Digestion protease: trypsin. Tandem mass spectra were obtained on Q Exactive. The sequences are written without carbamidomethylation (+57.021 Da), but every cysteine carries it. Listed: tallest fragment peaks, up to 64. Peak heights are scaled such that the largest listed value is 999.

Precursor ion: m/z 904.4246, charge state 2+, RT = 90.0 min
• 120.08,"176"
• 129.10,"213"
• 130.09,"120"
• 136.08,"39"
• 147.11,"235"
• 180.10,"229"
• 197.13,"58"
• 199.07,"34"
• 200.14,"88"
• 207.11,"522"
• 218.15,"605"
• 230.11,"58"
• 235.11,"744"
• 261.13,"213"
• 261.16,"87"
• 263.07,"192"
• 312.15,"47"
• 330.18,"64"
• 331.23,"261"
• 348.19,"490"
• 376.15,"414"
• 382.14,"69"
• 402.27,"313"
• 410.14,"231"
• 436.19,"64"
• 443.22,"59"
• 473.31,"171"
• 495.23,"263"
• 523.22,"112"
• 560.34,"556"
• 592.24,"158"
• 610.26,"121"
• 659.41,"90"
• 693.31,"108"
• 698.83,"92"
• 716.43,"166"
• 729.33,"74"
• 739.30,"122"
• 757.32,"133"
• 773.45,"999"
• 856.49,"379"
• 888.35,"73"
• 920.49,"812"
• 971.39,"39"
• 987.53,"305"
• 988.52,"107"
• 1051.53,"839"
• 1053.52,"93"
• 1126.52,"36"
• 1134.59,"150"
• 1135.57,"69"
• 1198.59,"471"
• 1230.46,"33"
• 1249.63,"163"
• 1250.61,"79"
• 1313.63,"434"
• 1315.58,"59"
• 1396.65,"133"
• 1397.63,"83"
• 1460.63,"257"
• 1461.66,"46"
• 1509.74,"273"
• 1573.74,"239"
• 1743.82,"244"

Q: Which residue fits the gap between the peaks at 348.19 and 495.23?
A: For a gap of 147.04, the match is methionine (M) with oxidation, with residue mass 147.04.

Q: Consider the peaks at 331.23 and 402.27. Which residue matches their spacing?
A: Peak-to-peak difference 71.04; matches alanine (A), residue mass 71.04.

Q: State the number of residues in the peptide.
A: The peptide has 17 residues.

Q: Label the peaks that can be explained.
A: y1 at 147.11; y2 at 218.15; y3 at 331.23; y4 at 402.27; y5 at 473.31; y6 at 560.34; y7 at 659.41; y8 at 716.43; y9 at 773.45; y10 at 920.49; y11 at 1051.53; y12 at 1198.59; y13 at 1313.63; y15 at 1573.74; b2 at 235.11; b3 at 348.19; b4 at 495.23; b5 at 610.26; b6 at 757.32; b7 at 888.35; y1-H2O at 129.10; y1-NH3 at 130.09; y2-H2O at 200.14; y10-CH4SO at 856.49; y11-CH4SO at 987.53; y12-CH4SO at 1134.59; y13-CH4SO at 1249.63; y14-CH4SO at 1396.65; y15-CH4SO at 1509.74; b3-H2O at 330.18; b5-H2O at 592.24; b6-H2O at 739.30; b8-CH4SO at 971.39; a2 at 207.11; a6 at 729.33; internal SAA at 230.11; internal LM[+15.9949] at 261.13; internal FL at 261.16; internal M[+15.9949]D at 263.07; internal LM[+15.9949]D at 376.15; internal M[+15.9949]DF at 410.14; imm. F at 120.08

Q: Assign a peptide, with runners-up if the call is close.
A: SFLM[+15.9949]DFMM[+15.9949]GGVSAAIAK [99%]

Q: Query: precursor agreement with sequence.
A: Expected m/z 904.4250; deviation -0.4 ppm.